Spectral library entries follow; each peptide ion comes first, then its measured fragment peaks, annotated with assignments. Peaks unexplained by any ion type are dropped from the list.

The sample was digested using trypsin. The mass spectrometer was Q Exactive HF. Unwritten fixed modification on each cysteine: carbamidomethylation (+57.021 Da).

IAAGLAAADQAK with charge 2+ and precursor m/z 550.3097
147.11	13	y1+
157.13	54	a2+
185.13	83	b2+
242.15	6	internal AGL
285.19	12	a4+
313.19	35	b4+
532.27	24	y5+
603.31	58	y6+
674.34	100	y7+
844.45	48	y9+
915.49	71	y10+
986.53	24	y11+
Estimated confidence: 99%

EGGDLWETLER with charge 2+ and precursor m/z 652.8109
159.09	16	immonium W
175.12	47	y1+
187.07	6	b2+
197.13	5	internal TL-H2O
201.12	22	internal DL-CO
215.14	12	internal TL
229.12	7	internal DL
243.13	3	internal LE
304.16	11	y2+
341.11	47	b4-H2O+
417.24	6	y3+
454.19	11	b5-H2O+
518.29	39	y4+
629.32	5	y5-H2O+
640.27	6	b6-H2O+
647.33	79	y5+
833.41	100	y6+
946.49	16	y7+
Estimated confidence: 99%

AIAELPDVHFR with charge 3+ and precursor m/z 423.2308
157.13	100	a2+
173.09	20	internal AE-CO
175.12	29	y1+
185.13	32	b2+
201.09	55	internal AE
213.09	6	internal PD
322.19	6	y2+
385.70	66	y6++
459.24	8	y3+
558.31	37	y4+
673.34	19	y5+
770.39	92	y6+
Estimated confidence: 99%